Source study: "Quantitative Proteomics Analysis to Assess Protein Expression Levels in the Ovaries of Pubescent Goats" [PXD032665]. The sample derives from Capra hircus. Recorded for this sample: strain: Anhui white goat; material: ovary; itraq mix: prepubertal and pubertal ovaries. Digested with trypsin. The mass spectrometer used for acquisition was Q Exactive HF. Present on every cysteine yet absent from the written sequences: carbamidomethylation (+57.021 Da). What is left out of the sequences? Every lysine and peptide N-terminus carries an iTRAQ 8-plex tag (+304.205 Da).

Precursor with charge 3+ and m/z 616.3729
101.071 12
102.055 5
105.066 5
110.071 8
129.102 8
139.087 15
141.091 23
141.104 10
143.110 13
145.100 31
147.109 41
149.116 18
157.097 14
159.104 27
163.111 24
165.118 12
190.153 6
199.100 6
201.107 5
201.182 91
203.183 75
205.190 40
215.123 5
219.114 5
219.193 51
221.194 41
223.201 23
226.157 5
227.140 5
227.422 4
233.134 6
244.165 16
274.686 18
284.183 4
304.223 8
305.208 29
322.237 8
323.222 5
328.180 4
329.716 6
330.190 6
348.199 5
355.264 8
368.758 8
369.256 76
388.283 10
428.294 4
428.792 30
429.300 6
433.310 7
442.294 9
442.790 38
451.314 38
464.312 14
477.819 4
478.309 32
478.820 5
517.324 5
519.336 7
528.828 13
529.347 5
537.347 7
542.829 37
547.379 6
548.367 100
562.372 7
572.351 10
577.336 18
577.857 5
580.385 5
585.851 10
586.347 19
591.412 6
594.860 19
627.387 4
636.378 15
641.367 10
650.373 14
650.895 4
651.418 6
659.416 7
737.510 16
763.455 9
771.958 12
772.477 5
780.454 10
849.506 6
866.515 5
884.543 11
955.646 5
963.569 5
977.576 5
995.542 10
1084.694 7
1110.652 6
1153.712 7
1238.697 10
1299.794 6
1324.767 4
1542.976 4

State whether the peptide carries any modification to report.
None.

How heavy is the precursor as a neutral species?
In daltons, 1846.097, from (m/z − 1.00728) × 3.

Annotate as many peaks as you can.
451.314: y1 +K; 548.367: y2 +P; 274.686: y2++; 763.455: y4 +SQ; 737.510: b1 +K; 369.256: b1++; 442.790: b2++ +F; 478.309: b3++ +A; 542.829: b4++ +E; 586.347: b5++ +S; 650.373: b6++ +Q; 577.336: b5-H2O++; 641.367: b6-H2O++; 101.071: Q immonium; 102.055: E immonium; 305.208: intact tag

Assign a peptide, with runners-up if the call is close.
1. KFAESQPK (0.99)

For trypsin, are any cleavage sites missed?
Count: 1. Location: after K1.